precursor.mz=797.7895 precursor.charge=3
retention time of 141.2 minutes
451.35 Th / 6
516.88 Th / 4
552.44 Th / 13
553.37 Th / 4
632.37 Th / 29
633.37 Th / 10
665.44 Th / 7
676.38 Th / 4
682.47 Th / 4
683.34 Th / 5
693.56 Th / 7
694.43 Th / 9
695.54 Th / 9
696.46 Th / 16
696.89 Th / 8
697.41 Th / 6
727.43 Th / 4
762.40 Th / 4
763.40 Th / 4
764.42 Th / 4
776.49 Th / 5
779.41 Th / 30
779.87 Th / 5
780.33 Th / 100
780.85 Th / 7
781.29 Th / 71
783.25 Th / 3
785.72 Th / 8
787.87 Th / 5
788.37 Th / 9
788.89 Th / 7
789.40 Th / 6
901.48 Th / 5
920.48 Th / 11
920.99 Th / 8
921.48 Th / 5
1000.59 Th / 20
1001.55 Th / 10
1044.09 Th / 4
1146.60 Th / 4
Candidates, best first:
1) (+304.21)-EIPAWVPFDPAAQITK(+304.21) (90%)
Formula: C99[13C]14H175N25[15N]2O29 | Precursor error: +0.3 ppm | Matched intensity: 21% | Protein match: Zinc-alpha-2-glycoprotein (AZGP1, P25311) | Position in protein: 150-165
Peak labels:
- 1000.59: b6
- 696.46: y10^2
- 552.44: y2
- 920.48: b14^2
- 1001.55: b6 13C
- 665.44: y3
- 451.35: y1
- 776.49: y4-NH3
- 901.48: b5
- 516.88: y7^2
- 553.37: y2 13C

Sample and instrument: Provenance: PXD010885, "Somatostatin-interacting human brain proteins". Species of origin: Homo sapiens. Sample details: material: brain frontal lobe extract; clinical group: non-dementia postmortem; extract: streptavidin affinity capture eluate with biotinylated somatostatin peptide baits; mixed baits: SST28, SST14, SST14Δ7–10 control. The digest was prepared with trypsin. These are CID spectra acquired on Orbitrap Fusion ETD. Expect fragment mass errors of up to 0.5 m/z.